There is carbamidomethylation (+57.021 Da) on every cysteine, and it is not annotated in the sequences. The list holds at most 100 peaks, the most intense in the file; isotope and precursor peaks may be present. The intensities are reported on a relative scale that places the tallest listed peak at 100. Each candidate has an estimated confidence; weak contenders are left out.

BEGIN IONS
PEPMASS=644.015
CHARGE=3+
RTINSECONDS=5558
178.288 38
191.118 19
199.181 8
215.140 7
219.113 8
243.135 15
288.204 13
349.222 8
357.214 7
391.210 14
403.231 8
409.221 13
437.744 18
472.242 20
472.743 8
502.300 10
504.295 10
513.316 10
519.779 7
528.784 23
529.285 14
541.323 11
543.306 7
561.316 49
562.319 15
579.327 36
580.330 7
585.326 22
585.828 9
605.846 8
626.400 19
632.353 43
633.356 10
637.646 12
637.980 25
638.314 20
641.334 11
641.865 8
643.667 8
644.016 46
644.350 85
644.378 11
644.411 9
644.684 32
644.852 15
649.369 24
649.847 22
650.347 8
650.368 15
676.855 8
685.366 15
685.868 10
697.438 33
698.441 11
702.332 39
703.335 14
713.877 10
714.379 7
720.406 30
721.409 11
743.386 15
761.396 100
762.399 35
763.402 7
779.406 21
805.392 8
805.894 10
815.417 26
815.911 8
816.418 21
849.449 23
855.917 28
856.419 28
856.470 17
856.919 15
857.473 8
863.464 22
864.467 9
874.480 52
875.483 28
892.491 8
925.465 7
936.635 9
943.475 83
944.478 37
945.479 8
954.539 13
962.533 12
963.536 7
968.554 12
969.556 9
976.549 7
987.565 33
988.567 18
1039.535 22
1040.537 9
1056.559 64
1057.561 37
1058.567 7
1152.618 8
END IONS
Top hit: no reliable match
Precursor neutral mass: 1929.023 Da

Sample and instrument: The biological material was derived from Escherichia coli. Recorded for this sample: fraction: peptide SEC fraction 8. Cleavage enzyme: trypsin. Fragmentation was carried out by HCD, with Orbitrap Fusion Lumos as the instrument.